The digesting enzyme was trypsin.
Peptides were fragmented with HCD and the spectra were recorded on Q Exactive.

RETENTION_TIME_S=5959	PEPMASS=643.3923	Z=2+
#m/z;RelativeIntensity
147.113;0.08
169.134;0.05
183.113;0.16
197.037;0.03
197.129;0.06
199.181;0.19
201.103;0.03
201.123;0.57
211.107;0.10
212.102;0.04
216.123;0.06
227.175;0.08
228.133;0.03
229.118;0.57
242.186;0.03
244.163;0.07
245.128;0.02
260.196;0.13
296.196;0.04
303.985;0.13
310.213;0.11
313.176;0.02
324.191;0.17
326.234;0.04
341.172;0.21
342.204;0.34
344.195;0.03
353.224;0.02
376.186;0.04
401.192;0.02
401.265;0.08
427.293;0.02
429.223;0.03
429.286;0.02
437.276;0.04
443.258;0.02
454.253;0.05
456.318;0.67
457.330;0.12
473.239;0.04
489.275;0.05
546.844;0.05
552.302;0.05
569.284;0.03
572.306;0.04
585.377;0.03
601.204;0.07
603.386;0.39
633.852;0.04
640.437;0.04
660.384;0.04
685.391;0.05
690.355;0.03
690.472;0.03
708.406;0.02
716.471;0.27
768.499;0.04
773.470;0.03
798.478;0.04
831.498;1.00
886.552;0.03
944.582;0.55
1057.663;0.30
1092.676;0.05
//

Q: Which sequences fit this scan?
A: {"EVLLDIFPVLK": 0.99}

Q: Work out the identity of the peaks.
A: y1 (147.113), int. PV-CO (169.134), int. PV (197.129), int. LL-CO (199.181), a2 (201.123), b2-H2O (211.107), int. LL (227.175), b2 (229.118), y2-H2O (242.186), int. FP (245.128), y2 (260.196), int. PVL (310.213), b3-H2O (324.191), b3 (342.204), int. FPV (344.195), int. DIF (376.186), b4-H2O (437.276), y4 (456.318), int. DIFP (473.239), int. LDIF (489.275), b5-H2O (552.302), y5 (603.386), y6 (716.471), y7 (831.498), y8 (944.582), y9 (1057.663)

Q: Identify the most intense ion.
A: The ion y7 accounts for m/z 831.498: the last 7 residues (DIFPVLK), charge 1+.

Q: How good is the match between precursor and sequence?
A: +0.6 ppm, based on a calculated m/z of 643.3919.

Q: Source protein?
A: Steroid 17-alpha-hydroxylase/17,20 lyase (CYP17A1, P05185), residues 212 to 222 (not unique: other genes encoding it, 1).